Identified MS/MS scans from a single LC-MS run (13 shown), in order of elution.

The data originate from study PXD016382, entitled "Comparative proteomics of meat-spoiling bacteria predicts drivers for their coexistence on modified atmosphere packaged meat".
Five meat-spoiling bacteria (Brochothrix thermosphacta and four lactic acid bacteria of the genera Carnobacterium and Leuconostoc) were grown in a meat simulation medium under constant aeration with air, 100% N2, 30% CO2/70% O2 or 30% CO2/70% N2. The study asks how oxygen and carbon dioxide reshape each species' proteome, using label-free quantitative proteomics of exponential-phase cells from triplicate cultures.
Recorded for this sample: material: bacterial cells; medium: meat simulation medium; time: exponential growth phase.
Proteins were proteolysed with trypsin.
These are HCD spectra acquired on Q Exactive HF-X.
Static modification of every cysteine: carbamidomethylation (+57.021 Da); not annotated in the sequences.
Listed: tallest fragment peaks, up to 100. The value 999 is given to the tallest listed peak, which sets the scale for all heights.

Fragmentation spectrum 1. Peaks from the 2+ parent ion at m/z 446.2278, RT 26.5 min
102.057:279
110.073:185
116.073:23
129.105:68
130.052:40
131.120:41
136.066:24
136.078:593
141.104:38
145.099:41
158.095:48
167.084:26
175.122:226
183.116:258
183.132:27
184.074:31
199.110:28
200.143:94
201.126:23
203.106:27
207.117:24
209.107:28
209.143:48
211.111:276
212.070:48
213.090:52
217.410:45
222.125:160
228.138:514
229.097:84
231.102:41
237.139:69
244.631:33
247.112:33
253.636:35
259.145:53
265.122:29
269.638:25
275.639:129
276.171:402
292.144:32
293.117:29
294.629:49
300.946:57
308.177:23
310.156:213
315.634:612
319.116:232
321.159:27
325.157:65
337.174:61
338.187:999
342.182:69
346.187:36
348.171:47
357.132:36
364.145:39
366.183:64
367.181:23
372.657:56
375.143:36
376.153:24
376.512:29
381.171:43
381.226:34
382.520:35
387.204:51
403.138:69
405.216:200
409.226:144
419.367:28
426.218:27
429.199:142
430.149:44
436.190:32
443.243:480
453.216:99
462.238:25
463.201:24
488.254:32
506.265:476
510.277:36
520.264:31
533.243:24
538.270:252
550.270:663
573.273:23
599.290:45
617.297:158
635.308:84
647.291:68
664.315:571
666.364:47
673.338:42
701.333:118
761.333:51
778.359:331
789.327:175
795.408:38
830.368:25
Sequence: LNNPDYR
Chance of being right: 0.99
Assignments:
175.122  y1
338.187  y2
453.216  y3
550.270  y4
275.639  y4++
664.315  y5
778.359  y6
228.138  b2
342.182  b3
158.095  y1-NH3
321.159  y2-NH3
436.190  y3-NH3
533.243  y4-NH3
647.291  y5-NH3
761.333  y6-NH3
381.171  y6-NH3++
211.111  b2-NH3
325.157  b3-NH3
200.143  a2
213.090  internal PD
229.097  internal NN
376.153  internal PDY
136.078  imm Y

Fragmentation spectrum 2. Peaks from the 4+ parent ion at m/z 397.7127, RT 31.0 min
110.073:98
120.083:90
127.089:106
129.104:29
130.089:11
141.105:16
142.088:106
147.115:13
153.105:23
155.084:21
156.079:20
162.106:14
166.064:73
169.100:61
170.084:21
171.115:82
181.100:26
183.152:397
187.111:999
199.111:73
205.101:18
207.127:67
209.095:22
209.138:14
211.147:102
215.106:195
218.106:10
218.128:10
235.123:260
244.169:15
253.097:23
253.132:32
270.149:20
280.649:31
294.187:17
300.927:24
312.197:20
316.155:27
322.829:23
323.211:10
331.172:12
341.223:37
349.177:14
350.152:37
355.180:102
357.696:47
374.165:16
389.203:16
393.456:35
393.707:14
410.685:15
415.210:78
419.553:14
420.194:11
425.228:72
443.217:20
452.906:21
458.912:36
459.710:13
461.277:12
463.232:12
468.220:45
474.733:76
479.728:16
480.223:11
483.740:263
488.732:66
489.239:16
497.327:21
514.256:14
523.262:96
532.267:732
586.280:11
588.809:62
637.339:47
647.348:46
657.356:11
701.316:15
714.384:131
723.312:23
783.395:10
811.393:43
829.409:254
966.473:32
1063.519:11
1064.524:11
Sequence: DVTPIPHNGCRPPK
Chance of being right: 0.99
Assignments:
147.115  y1
244.169  y2
341.223  y3
171.115  y3++
497.327  y4
657.356  y5
714.384  y6
357.696  y6++
215.106  b2
316.155  b3
129.104  y1-H2O
130.089  y1-NH3
323.211  y3-H2O
811.393  y7-NH3
474.733  y8-NH3++
523.262  y9-NH3++
187.111  a2
393.456  p-NH3++++
294.187  internal TPI-H2O
312.197  internal TPI
374.165  internal GCR
110.073  imm H
393.707  p-NH3++++ 13C

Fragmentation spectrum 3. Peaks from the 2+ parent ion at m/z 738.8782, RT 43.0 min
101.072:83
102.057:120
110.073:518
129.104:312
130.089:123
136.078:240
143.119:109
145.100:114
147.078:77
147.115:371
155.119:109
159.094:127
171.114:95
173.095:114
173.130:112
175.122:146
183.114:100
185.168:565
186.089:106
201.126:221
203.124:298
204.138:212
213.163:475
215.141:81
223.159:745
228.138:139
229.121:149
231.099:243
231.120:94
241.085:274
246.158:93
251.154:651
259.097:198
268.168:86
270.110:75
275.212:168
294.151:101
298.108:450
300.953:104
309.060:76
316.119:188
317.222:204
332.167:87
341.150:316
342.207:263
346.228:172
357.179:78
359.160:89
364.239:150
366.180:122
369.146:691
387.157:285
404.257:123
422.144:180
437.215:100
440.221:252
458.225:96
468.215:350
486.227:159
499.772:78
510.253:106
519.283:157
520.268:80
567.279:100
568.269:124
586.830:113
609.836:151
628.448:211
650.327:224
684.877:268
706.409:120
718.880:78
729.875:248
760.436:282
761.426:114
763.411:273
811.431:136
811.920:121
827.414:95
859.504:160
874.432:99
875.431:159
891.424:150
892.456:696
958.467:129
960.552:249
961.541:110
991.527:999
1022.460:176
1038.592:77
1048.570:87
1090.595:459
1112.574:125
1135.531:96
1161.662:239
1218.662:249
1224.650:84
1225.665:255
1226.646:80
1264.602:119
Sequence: EEGAVVELMDEKK
Chance of being right: 0.99
Assignments:
147.115  y1
275.212  y2
404.257  y3
519.283  y4
650.327  y5
763.411  y6
892.456  y7
991.527  y8
1090.595  y9
1218.662  y11
609.836  y11++
259.097  b2
316.119  b3
387.157  b4
486.227  b5
958.467  b9
129.104  y1-H2O
130.089  y1-NH3
875.431  y7-NH3
241.085  b2-H2O
298.108  b3-H2O
369.146  b4-H2O
468.215  b5-H2O
567.279  b6-H2O
102.057  a1
231.099  a2
359.160  a4
729.875  p-H2O++
228.138  internal GAV
342.207  internal VEL
357.179  internal EGAV

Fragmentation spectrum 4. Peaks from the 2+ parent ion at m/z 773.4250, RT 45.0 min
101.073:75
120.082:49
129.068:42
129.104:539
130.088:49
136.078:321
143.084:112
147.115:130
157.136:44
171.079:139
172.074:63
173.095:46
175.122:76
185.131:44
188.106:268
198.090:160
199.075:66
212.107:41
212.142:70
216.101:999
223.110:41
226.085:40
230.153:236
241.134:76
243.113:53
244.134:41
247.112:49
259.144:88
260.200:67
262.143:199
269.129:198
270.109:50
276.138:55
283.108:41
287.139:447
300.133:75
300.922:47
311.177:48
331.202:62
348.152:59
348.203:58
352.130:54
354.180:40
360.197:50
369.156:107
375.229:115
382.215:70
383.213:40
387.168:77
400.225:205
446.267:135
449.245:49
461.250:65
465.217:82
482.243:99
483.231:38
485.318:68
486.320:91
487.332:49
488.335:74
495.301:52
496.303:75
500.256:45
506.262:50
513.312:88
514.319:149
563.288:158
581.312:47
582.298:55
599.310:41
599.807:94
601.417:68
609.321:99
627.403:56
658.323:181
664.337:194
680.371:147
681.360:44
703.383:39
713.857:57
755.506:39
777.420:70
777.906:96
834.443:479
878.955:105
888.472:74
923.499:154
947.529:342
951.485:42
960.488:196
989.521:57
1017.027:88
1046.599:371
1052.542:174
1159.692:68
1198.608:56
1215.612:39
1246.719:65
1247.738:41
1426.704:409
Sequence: GNQSIVIGITGGTGSGK
Chance of being right: 0.99
Assignments:
147.115  y1
449.245  y5
506.262  y6
563.288  y7
664.337  y8
777.420  y9
834.443  y10
947.529  y11
1046.599  y12
1159.692  y13
1246.719  y14
172.074  b2
300.133  b3
387.168  b4
500.256  b5
129.104  y1-H2O
130.088  y1-NH3
283.108  b3-NH3
369.156  b4-H2O
482.243  b5-H2O
483.231  b5-NH3
581.312  b6-H2O
582.298  b6-NH3
198.090  internal TGG-H2O
216.101  internal TGG
101.073  imm Q

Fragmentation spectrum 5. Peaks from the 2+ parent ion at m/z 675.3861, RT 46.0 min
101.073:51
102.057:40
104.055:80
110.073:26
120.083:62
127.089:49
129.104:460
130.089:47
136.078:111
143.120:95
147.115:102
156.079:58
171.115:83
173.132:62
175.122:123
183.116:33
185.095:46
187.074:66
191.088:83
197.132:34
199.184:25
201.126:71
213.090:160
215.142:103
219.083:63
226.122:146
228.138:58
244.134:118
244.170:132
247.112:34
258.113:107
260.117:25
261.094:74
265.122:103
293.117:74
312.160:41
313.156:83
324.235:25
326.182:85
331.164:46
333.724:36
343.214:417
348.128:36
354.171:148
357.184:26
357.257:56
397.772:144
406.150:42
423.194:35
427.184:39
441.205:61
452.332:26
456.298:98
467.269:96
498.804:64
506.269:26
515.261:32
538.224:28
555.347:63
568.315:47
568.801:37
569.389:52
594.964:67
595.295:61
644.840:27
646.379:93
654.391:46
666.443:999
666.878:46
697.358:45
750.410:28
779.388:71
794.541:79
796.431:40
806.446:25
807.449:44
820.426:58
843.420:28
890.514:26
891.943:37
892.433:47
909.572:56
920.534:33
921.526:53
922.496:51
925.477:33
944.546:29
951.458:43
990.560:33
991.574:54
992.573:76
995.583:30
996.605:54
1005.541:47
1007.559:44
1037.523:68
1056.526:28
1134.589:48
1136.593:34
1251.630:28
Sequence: (-17.03)-QELSDKPLLPAR
Chance of being right: 0.99
Assignments:
175.122  y1
343.214  y3
456.298  y4
569.389  y5
666.443  y6
333.724  y6++
794.541  y7
397.772  y7++
909.572  y8
996.605  y9
498.804  y9++
555.347  y10++
354.171  b3
441.205  b4
1007.559  b9
423.194  b4-H2O
538.224  b5-H2O
213.090  a2
666.878  p-NH3++
313.156  internal SDK-H2O
324.235  internal PLL
331.164  internal SDK
452.332  internal KPLL
101.073  imm Q
102.057  imm E

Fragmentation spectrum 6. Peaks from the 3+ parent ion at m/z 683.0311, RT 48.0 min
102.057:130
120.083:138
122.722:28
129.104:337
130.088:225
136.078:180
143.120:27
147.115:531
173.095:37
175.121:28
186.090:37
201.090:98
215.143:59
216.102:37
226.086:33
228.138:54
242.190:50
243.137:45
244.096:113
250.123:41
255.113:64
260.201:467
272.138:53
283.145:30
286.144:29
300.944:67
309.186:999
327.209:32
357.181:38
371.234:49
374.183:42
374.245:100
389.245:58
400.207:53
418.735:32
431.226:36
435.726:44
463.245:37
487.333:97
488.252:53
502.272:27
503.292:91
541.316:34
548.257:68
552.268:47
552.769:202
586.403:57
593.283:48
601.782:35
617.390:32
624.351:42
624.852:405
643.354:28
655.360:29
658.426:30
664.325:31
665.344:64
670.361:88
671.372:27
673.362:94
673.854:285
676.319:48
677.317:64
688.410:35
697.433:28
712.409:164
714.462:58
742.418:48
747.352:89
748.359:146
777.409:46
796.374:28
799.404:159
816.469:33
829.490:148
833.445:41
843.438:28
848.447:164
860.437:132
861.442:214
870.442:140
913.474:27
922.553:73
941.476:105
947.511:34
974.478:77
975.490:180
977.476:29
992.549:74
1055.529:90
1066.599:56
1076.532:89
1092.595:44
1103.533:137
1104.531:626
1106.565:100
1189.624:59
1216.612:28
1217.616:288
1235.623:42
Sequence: ARLEAEEAANYDQVLNIK
Chance of being right: 0.99
Assignments:
147.115  y1
260.201  y2
374.245  y3
487.333  y4
586.403  y5
714.462  y6
829.490  y7
992.549  y8
541.316  b5
670.361  b6
799.404  b7
400.207  b7++
870.442  b8
435.726  b8++
941.476  b9
1055.529  b10
129.104  y1-H2O
130.088  y1-NH3
242.190  y2-H2O
697.433  y6-NH3
327.209  internal VLN
102.057  imm E
136.078  imm Y
Probable second peptide in the scan: DRFEQALNELK (2+), giving b2 272.138, y3 389.245, y4 503.292, b4 548.257, b5 676.319, b6 747.352, b7 860.437, b8 974.478, b9 1103.533, b10 1216.612

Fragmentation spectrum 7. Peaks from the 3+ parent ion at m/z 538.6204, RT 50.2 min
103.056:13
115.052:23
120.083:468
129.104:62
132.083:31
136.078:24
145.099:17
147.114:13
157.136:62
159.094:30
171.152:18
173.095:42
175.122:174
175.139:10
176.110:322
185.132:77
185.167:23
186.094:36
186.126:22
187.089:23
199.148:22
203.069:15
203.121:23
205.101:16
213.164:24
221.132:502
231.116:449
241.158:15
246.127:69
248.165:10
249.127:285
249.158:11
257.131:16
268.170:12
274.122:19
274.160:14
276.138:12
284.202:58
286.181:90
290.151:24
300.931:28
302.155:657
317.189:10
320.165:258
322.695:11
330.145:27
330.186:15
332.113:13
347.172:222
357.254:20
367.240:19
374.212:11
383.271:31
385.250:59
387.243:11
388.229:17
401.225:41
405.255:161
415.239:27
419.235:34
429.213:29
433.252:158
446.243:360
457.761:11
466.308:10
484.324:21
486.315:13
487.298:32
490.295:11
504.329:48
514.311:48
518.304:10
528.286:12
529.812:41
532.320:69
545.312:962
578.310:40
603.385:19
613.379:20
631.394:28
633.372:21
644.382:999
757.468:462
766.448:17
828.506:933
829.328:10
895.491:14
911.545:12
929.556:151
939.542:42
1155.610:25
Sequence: SWGKPYEYLELTK
Chance of being right: 0.90
Assignments:
147.114  y1
248.165  y2
490.295  y4
603.385  y5
766.448  y6
895.491  y7
1155.610  y9
578.310  y9++
274.122  b2
129.104  y1-H2O
246.127  a2
136.078  imm Y
159.094  imm W
Probable second peptide in the scan: FTALVVVGDR (2+), giving y1 175.122, b2 249.127, y2 290.151, b3 320.165, y3 347.172, b4 433.252, y4 446.243, b5 532.320, y5 545.312, b6 631.394, y6 644.382, y7 757.468, y8 828.506, y9 929.556

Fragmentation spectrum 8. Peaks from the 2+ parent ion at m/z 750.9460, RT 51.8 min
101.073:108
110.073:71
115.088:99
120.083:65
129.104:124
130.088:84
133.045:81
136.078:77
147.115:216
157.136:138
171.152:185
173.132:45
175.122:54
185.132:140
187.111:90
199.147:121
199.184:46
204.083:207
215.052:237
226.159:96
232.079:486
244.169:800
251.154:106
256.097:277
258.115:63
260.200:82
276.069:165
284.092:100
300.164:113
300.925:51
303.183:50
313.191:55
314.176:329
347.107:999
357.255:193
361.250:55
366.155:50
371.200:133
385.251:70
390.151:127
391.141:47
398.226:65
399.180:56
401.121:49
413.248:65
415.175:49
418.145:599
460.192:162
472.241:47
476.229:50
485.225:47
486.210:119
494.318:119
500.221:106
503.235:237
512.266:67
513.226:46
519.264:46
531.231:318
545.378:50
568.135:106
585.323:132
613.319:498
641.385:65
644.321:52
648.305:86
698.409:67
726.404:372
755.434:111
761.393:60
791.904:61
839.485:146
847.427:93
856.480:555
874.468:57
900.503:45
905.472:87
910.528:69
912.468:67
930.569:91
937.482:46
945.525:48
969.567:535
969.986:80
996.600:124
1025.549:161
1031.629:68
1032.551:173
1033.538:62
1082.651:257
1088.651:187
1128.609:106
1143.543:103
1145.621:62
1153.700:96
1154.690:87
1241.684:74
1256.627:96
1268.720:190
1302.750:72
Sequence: VVDVGTGSGAIAITLK
Chance of being right: 0.90
Assignments:
147.115  y1
260.200  y2
361.250  y3
545.378  y5
930.569  y10
1031.629  y11
1088.651  y12
1302.750  y14
199.147  b2
314.176  b3
413.248  b4
1241.684  b14
129.104  y1-H2O
130.088  y1-NH3
385.251  y8-NH3++
171.152  a2
Probable second peptide in the scan: ACDALITNFHLPK (2+), giving b2 232.079, y2 244.169, b3 347.107, y3 357.255, b4 418.145, y4 494.318, b5 531.231, y5 641.385, b6 644.321, y6 755.434, y7 856.480, y8 969.567, y9 1082.651, b10 1143.543, b11 1256.627, y11 1268.720

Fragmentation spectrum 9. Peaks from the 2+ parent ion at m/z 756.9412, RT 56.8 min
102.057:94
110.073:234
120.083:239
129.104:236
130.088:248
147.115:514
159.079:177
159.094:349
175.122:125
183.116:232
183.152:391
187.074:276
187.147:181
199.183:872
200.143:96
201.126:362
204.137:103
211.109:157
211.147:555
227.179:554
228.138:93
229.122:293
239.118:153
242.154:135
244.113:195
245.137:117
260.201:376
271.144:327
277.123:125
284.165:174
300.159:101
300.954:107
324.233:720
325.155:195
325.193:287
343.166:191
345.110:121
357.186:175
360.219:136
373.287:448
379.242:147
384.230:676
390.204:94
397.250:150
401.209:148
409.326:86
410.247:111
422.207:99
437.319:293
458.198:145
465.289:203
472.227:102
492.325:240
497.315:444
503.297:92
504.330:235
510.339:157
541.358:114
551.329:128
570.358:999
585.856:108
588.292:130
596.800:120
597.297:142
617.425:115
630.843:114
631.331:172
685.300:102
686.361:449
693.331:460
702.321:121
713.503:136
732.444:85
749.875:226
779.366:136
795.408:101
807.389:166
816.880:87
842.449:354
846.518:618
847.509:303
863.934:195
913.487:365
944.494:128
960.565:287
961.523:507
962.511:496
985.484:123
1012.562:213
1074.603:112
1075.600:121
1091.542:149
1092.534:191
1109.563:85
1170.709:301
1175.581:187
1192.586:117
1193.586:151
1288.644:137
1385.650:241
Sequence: EVNPLNPVVFTVGK
Chance of being right: 0.90
Assignments:
147.115  y1
204.137  y2
551.329  y5
846.518  y8
960.565  y9
1170.709  y11
585.856  y11++
229.122  b2
343.166  b3
129.104  y1-H2O
130.088  y1-NH3
732.444  y7-NH3
211.109  b2-H2O
325.155  b3-H2O
422.207  b4-H2O
102.057  a1
201.126  a2
120.083  imm F
Probable second peptide in the scan: ILFEVAGVPEDVAR (2+), giving y1 175.122, b2 227.179, b4 503.297, y6 686.361, y8 842.449, y9 913.487, y10 1012.562

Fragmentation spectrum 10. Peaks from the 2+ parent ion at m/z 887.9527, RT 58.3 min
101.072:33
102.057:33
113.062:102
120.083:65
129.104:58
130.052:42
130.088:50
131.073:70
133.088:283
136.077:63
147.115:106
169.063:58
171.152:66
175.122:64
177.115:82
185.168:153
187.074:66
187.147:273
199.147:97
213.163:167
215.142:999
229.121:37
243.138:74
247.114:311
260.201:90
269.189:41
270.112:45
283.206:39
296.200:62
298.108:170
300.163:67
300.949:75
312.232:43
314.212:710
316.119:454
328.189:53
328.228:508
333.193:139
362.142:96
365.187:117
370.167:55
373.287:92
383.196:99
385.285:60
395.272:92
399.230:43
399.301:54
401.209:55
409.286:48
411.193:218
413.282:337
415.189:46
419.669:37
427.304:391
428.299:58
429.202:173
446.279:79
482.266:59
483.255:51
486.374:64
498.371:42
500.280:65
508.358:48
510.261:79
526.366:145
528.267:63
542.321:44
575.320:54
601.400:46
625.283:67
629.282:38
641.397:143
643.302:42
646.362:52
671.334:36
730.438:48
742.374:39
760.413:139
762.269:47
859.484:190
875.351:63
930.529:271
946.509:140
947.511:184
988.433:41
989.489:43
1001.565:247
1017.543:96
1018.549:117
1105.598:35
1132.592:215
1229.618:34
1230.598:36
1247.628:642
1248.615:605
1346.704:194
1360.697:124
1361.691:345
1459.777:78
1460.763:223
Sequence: EGELVDMAAEEDIIIK
Chance of being right: 0.99
Assignments:
147.115  y1
260.201  y2
373.287  y3
486.374  y4
601.400  y5
730.438  y6
859.484  y7
930.529  y8
1001.565  y9
1132.592  y10
1247.628  y11
1346.704  y12
1459.777  y13
187.074  b2
316.119  b3
429.202  b4
528.267  b5
643.302  b6
129.104  y1-H2O
130.088  y1-NH3
1229.618  y11-H2O
1230.598  y11-NH3
169.063  b2-H2O
298.108  b3-H2O
411.193  b4-H2O
510.261  b5-H2O
625.283  b6-H2O
102.057  a1
401.209  a4
500.280  a5
328.189  internal LVD
399.230  internal GELV
Probable second peptide in the scan: TLVVIDDASVNAEISAR (2+), giving y1 175.122, b2 215.142, b3 314.212, y3 333.193, b4 413.282, y4 446.279, b5 526.366, y5 575.320, b6 641.397, y6 646.362, y9 946.509, y10 1017.543

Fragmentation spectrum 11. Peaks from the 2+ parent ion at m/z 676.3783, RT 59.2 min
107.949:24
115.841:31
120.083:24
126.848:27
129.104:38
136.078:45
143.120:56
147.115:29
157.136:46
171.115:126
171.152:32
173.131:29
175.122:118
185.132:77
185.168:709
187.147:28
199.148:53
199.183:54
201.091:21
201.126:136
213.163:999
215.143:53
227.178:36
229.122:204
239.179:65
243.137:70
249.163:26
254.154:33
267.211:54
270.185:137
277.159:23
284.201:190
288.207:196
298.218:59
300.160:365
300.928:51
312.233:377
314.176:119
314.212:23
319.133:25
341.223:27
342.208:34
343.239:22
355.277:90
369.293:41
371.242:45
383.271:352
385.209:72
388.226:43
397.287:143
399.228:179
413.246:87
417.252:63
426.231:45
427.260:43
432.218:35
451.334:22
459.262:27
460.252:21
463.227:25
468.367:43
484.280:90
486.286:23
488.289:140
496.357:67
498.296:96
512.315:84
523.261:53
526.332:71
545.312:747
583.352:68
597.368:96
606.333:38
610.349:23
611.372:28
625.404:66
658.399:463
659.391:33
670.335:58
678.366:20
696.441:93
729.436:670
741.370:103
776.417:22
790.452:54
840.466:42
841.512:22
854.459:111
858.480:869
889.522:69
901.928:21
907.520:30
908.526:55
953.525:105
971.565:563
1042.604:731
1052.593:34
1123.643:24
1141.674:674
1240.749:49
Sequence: DLAVVLAFGM(+15.99)TAK
Chance of being right: 0.90
Assignments:
147.115  y1
523.261  y5
670.335  y6
741.370  y7
854.459  y8
953.525  y9
1052.593  y10
1123.643  y11
229.122  b2
300.160  b3
399.228  b4
498.296  b5
129.104  y1-H2O
459.262  y5-CH4SO
606.333  y6-CH4SO
790.452  y8-CH4SO
889.522  y9-CH4SO
610.349  y12-NH3++
201.126  a2
120.083  imm F

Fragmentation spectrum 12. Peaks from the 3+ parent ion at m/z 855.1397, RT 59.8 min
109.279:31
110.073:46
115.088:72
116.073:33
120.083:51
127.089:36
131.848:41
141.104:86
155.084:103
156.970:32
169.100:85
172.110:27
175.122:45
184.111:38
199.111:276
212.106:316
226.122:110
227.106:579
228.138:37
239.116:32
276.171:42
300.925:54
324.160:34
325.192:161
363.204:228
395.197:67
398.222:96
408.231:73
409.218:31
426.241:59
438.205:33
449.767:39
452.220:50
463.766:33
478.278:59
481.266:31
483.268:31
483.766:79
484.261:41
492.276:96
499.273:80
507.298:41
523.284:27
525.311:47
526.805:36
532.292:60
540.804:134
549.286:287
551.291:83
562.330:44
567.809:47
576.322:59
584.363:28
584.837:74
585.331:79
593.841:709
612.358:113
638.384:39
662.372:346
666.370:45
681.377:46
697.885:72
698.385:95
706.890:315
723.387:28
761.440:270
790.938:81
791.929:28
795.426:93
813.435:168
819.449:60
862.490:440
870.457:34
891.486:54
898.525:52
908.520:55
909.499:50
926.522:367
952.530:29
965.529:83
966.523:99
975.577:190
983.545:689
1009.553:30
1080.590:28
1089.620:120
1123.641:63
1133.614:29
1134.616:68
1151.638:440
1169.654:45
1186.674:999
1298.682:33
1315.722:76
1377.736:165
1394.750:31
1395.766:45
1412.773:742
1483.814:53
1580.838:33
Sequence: FLHTLSNLGPAPEPNLTVLWSTR
Chance of being right: 0.99
Assignments:
175.122  y1
276.171  y2
363.204  y3
549.286  y4
662.372  y5
761.440  y6
862.490  y7
975.577  y8
1089.620  y9
1186.674  y10
593.841  y10++
1315.722  y11
1412.773  y12
706.890  y12++
1483.814  y13
790.938  y14++
819.449  y15++
398.222  b3
499.273  b4
612.358  b5
813.435  b7
926.522  b8
463.766  b8++
983.545  b9
492.276  b9++
1080.590  b10
540.804  b10++
1151.638  b11
576.322  b11++
1377.736  b13
1169.654  y10-NH3
584.837  y10-H2O++
585.331  y10-NH3++
1298.682  y11-NH3
1394.750  y12-H2O
697.885  y12-H2O++
481.266  b4-H2O
681.377  b6-H2O
795.426  b7-H2O
908.520  b8-H2O
909.499  b8-NH3
965.529  b9-H2O
966.523  b9-NH3
483.268  b9-H2O++
483.766  b9-NH3++
532.292  b10-NH3++
1134.616  b11-NH3
567.809  b11-NH3++
584.363  a5
898.525  a8
1123.641  a11
127.089  internal GP-CO
141.104  internal PA-CO
155.084  internal GP
169.100  internal PA
184.111  internal PN-CO
199.111  internal PE-CO
212.106  internal PN
226.122  internal GPA
227.106  internal PE
228.138  internal NL
239.116  internal HT
324.160  internal PEP
325.192  internal PNL
395.197  internal PAPE
426.241  internal PNLT
438.205  internal PEPN
525.311  internal PNLTV
551.291  internal PEPNL
110.073  imm H
120.083  imm F
698.385  y12-H2O++ 13C

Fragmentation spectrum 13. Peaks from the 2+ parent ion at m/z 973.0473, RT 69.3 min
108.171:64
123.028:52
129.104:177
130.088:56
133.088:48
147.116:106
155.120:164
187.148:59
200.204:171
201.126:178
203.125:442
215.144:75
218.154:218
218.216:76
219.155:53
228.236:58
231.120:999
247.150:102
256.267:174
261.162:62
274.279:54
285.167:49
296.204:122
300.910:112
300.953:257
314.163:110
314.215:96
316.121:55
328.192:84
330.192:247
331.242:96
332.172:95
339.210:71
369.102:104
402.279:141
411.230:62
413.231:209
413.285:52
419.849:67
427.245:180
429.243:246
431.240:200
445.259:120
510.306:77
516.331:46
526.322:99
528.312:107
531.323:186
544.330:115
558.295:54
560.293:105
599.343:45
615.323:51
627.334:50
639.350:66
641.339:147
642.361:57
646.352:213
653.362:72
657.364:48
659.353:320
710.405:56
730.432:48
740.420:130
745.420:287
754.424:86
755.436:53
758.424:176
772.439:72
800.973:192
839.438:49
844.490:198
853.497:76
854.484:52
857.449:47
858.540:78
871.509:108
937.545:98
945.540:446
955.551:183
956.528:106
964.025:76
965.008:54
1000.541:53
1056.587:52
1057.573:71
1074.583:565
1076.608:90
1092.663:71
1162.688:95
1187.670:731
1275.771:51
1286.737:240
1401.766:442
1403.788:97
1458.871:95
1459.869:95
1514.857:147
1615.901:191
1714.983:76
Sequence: VMVTLDVLETVVDEAIAK
Chance of being right: 0.99
Assignments:
147.116  y1
218.154  y2
331.242  y3
402.279  y4
531.323  y5
646.352  y6
745.420  y7
844.490  y8
945.540  y9
1074.583  y10
1187.670  y11
1286.737  y12
1401.766  y13
1514.857  y14
1615.901  y15
1714.983  y16
231.120  b2
330.192  b3
431.240  b4
544.330  b5
659.353  b6
758.424  b7
871.509  b8
129.104  y1-H2O
130.088  y1-NH3
201.126  y2-NH3
314.215  y3-NH3
413.231  b4-H2O
641.339  b6-H2O
740.420  b7-H2O
853.497  b8-H2O
203.125  a2
516.331  a5
730.432  a7
187.148  internal TL-CO
215.144  internal TL
316.121  internal DEA
328.192  internal LDV
332.172  internal MVT
429.243  internal VTLD
219.155  y2 13C